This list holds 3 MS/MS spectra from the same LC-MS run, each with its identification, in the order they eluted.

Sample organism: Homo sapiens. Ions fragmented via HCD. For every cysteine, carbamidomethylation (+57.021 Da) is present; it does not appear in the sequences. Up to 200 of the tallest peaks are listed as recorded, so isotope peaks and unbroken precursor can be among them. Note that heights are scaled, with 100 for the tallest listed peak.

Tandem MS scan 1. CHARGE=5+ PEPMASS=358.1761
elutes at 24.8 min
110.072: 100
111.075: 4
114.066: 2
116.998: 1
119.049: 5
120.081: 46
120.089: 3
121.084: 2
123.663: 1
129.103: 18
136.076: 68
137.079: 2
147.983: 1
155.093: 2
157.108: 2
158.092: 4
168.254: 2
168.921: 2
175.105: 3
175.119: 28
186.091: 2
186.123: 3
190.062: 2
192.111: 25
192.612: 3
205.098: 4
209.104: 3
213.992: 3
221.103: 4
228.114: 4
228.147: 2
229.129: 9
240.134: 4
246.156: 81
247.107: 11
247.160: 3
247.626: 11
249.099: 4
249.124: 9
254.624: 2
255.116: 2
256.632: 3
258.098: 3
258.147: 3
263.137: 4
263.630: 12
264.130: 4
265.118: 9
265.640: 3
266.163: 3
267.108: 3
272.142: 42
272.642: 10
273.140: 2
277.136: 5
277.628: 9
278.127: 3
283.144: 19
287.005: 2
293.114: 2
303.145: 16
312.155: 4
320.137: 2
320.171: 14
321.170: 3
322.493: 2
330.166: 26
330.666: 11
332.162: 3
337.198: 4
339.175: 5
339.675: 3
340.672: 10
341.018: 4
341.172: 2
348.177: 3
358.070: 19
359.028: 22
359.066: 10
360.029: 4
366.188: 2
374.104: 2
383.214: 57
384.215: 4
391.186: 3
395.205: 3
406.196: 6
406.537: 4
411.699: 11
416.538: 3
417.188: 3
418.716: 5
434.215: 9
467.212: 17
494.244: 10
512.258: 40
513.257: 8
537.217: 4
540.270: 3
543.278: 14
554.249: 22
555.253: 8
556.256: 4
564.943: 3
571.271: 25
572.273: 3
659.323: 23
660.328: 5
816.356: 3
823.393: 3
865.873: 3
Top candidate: YRNHHKEYFQ(deam)HAR
Reliability: 99%
Fragment assignments: 110.072 -> Imm-H, 111.075 -> Imm-H M+1, 120.081 -> Imm-F, 121.084 -> Imm-F M+1, 136.076 -> Imm-Y, 137.079 -> Imm-Y M+1, 157.108 -> y(1)-H2O, 158.092 -> y(1)-NH3, 175.119 -> y(1), 192.111 -> y(3)^2, 192.612 -> y(3)^2 M+1, 209.104 -> int HA, 228.147 -> y(2)-H2O, 229.129 -> y(2)-NH3, 240.134 -> int KE-H2O, 246.156 -> y(2), 247.160 -> y(2) M+1, 256.632 -> y(4)^2, 258.147 -> int KE, 265.118 -> int EY-CO, 266.163 -> int HK, 267.108 -> int Q(deam)H, 277.136 -> b(4)-H2O^2, 277.628 -> b(4)-NH3^2, 278.127 -> b(4)-NH3^2 M+1, 293.114 -> int EY, 303.145 -> b(2)-NH3, 320.171 -> b(2), 322.493 -> b(7)^3, 330.166 -> y(5)^2, 330.666 -> y(5)^2 M+1, 366.188 -> y(3)-NH3, 383.214 -> y(3), 384.215 -> y(3) M+1, 395.205 -> int HKE, 406.196 -> y(9)^3, 411.699 -> y(6)^2, 417.188 -> b(3)-NH3, 418.716 -> b(6)^2, 434.215 -> b(3), 467.212 -> y(7)-H2O^2, 494.244 -> y(4)-H2O, 512.258 -> y(4), 513.257 -> y(4) M+1, 540.270 -> y(8)^2, 543.278 -> a(4), 554.249 -> b(4)-NH3, 555.253 -> b(4)-NH3 M+1, 556.256 -> b(4)-NH3 M+2, 571.271 -> b(4), 572.273 -> b(4) M+1, 659.323 -> y(5), 660.328 -> y(5) M+1

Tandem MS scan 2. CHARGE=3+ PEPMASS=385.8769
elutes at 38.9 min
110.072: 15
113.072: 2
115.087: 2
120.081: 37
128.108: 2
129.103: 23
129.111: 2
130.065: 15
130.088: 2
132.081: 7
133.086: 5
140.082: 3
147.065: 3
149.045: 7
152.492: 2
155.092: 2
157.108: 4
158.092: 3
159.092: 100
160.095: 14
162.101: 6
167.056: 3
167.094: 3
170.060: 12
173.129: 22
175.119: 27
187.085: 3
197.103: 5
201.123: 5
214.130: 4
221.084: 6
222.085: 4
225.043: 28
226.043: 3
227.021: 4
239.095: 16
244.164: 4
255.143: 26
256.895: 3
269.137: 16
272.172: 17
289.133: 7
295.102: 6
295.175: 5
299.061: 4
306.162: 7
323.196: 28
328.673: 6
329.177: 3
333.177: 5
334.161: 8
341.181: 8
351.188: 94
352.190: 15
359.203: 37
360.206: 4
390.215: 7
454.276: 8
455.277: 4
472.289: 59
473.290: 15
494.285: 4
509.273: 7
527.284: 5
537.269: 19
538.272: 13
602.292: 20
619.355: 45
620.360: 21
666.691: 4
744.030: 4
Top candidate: RGHWFLSPR
Reliability: 99%
Fragment assignments: 110.072 -> Imm-H, 120.081 -> Imm-F, 157.108 -> y(1)-H2O, 158.092 -> y(1)-NH3, 159.092 -> Imm-W, 160.095 -> Imm-W M+1, 167.094 -> b(3)-H2O^2, 173.129 -> int LS-CO, 175.119 -> y(1), 197.103 -> b(2)-NH3, 201.123 -> int LS, 214.130 -> b(2), 255.143 -> y(2)-NH3, 269.137 -> b(4)^2, 272.172 -> y(2), 323.196 -> a(3), 333.177 -> b(3)-H2O, 334.161 -> b(3)-NH3, 351.188 -> b(3), 352.190 -> b(3) M+1, 359.203 -> y(3), 360.206 -> y(3) M+1, 454.276 -> y(4)-H2O, 455.277 -> y(4)-H2O M+1, 472.289 -> y(4), 473.290 -> y(4) M+1, 509.273 -> a(4), 537.269 -> b(4), 538.272 -> b(4) M+1, 619.355 -> y(5), 620.360 -> y(5) M+1

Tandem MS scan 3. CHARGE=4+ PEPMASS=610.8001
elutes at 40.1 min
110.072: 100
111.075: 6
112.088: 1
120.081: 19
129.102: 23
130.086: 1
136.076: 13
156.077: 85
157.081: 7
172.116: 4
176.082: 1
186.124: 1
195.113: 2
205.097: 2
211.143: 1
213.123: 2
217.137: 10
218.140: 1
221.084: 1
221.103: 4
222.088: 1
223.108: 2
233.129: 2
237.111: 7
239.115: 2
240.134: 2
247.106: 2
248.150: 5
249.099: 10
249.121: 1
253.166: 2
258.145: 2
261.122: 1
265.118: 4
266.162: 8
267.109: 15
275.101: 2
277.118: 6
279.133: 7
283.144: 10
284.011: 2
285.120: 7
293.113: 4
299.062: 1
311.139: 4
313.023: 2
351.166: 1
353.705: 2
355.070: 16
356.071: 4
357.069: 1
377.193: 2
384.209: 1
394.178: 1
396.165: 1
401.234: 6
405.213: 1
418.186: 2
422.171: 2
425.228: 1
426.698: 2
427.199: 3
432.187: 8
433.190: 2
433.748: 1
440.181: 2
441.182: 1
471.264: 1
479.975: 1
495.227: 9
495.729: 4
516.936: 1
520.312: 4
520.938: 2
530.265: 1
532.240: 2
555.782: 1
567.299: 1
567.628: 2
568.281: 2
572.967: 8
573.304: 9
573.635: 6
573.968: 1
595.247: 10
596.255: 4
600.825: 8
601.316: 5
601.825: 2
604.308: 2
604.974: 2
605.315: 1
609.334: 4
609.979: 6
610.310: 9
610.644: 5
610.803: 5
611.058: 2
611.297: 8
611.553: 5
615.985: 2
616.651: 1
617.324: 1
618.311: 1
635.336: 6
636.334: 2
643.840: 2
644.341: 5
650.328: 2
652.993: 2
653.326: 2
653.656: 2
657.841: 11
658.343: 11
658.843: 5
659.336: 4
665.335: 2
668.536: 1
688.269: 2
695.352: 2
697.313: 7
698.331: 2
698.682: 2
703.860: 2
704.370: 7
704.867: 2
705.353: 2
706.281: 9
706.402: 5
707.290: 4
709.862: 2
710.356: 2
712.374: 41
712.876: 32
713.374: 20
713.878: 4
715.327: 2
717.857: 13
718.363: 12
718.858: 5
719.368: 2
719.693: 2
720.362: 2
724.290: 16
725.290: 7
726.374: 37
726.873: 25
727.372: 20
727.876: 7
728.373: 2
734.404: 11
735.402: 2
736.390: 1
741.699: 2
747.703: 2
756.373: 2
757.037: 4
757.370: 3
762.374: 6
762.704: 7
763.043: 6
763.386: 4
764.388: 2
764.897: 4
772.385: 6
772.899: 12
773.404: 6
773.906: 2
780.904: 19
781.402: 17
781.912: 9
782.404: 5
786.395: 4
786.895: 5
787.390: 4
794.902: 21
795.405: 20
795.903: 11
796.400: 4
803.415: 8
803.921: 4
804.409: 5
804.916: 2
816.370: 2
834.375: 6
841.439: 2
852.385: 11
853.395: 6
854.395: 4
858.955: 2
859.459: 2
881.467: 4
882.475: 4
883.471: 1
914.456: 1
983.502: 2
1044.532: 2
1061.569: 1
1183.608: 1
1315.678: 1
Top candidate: MLRFSVFYRNHHKEYFQ(deam)H
Reliability: 99%
Fragment assignments: 110.072 -> Imm-H, 111.075 -> Imm-H M+1, 112.088 -> Imm-R-NH3, 120.081 -> Imm-F, 136.076 -> Imm-Y, 156.077 -> y(1), 157.081 -> y(1) M+1, 217.137 -> a(2), 218.140 -> a(2) M+1, 240.134 -> int KE-H2O, 258.145 -> int KE, 265.118 -> int EY-CO, 266.162 -> int HK, 267.109 -> y(2)-H2O, 275.101 -> int EY-H2O, 277.118 -> int FQ(deam), 283.144 -> int FY-CO, 285.120 -> y(2), 293.113 -> int EY, 311.139 -> int FY, 384.209 -> b(3)-NH3, 401.234 -> b(3), 418.186 -> y(6)-NH3^2, 422.171 -> int EYF-H2O, 426.698 -> y(6)^2, 432.187 -> y(3), 433.190 -> y(3) M+1, 440.181 -> int EYF, 495.227 -> y(7)^2, 495.729 -> y(7)^2 M+1, 530.265 -> b(12)^3, 568.281 -> int KEYF, 572.967 -> b(13)^3, 573.304 -> b(13)^3 M+1, 573.635 -> b(13)^3 M+2, 573.968 -> b(13)^3 M+3, 595.247 -> y(4), 596.255 -> y(4) M+1, 600.825 -> b(9)^2, 610.803 -> precursor^4, 611.058 -> precursor^4 M+1, 615.985 -> b(14)^3, 617.324 -> b(5)-H2O, 618.311 -> b(5)-NH3, 635.336 -> b(5), 636.334 -> b(5) M+1, 657.841 -> b(10)^2, 658.343 -> b(10)^2 M+1, 658.843 -> b(10)^2 M+2, 706.281 -> y(5)-H2O, 706.402 -> a(6), 707.290 -> y(5)-H2O M+1, 717.857 -> b(11)-NH3^2, 718.363 -> b(11)-NH3^2 M+1, 724.290 -> y(5), 725.290 -> y(5) M+1, 726.374 -> b(11)^2, 726.873 -> b(11)^2 M+1, 727.372 -> b(11)^2 M+2, 727.876 -> b(11)^2 M+3, 734.404 -> b(6), 735.402 -> b(6) M+1, 762.374 -> b(17)^3, 762.704 -> b(17)^3 M+1, 763.043 -> b(17)^3 M+2, 786.395 -> b(12)-NH3^2, 786.895 -> b(12)-NH3^2 M+1, 787.390 -> b(12)-NH3^2 M+2, 794.902 -> b(12)^2, 795.405 -> b(12)^2 M+1, 795.903 -> b(12)^2 M+2, 796.400 -> b(12)^2 M+3, 834.375 -> y(6)-H2O, 852.385 -> y(6), 853.395 -> y(6) M+1, 854.395 -> y(6) M+2, 858.955 -> b(13)^2, 859.459 -> b(13)^2 M+1, 881.467 -> b(7), 882.475 -> b(7) M+1, 883.471 -> b(7) M+2, 914.456 -> b(14)-H2O^2, 1044.532 -> b(8), 1183.608 -> b(9)-NH3